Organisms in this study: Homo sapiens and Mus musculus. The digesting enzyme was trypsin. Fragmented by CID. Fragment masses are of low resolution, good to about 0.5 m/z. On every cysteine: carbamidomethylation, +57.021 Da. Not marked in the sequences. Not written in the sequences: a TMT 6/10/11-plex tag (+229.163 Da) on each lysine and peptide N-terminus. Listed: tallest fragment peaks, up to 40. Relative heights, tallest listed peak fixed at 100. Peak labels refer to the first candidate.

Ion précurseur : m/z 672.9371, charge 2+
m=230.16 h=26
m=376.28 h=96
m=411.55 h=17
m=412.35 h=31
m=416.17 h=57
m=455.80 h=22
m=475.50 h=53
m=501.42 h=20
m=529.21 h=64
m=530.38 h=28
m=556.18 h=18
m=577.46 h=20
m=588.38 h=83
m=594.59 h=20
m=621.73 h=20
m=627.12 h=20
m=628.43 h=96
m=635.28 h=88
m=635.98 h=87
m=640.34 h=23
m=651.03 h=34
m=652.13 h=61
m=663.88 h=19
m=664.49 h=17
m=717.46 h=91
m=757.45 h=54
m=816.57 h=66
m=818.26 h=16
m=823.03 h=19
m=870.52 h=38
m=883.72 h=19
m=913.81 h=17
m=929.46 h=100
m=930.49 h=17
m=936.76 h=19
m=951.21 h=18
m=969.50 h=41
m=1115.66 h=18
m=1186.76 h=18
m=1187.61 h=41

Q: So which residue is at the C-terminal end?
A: The residue is lysine (K).

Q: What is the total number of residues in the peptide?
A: 7 amino acid residues.

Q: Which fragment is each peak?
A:
ion	m/z
y6	929.46
y1	376.28
b3	628.43
y4	717.46
y3	588.38
y5	816.57
b2	529.21
b1	416.17
b4	757.45
y2	475.50
b6	969.50
b5	870.52
b2 iso1	530.38
a2	501.42
precursor-H2O++	663.88
y6 iso1	930.49

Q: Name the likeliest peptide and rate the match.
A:
1. WLVELVK (99%)

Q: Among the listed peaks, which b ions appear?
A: b1, b2, b3, b4, b5 and b6.

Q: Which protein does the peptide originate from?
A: Serine/threonine-protein kinase TBK1 (Tbk1, Q9WUN2, Mus musculus), residues 445 to 451.

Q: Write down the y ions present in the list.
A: y1, y2, y3, y4, y5 and y6.

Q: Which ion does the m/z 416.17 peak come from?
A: The signal at m/z 416.17 corresponds to b1, namely the first residue (W), charge 1+.